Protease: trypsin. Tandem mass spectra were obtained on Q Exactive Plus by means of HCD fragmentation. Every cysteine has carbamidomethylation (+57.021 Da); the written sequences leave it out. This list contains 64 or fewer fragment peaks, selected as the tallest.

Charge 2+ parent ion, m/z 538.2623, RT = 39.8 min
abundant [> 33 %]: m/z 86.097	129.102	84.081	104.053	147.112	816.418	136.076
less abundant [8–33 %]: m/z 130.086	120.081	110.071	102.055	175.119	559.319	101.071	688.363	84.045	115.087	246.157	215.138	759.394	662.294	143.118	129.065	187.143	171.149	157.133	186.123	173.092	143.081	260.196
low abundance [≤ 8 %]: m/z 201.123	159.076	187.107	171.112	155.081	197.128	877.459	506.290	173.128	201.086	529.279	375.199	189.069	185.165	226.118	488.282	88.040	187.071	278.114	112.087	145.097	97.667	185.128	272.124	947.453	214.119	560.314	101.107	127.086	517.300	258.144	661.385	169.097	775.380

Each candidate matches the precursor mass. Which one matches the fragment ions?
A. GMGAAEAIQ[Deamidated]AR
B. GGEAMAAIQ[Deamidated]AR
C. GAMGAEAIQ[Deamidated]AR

Best fit: C

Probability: 0.99
Fragment matches: 84.045 [imm(E-H2O)], 86.097 [imm(L/I)], 101.071 [a2], 102.055 [imm(E)], 104.053 [imm(M)], 112.087 [imm(R-NH3)], 129.065 [b2], 175.119 [y1], 246.157 [y2], 272.124 [internal AEA], 375.199 [y3], 488.282 [y4], 559.319 [y5], 688.363 [y6], 759.394 [y7], 816.418 [y8], 947.453 [y9]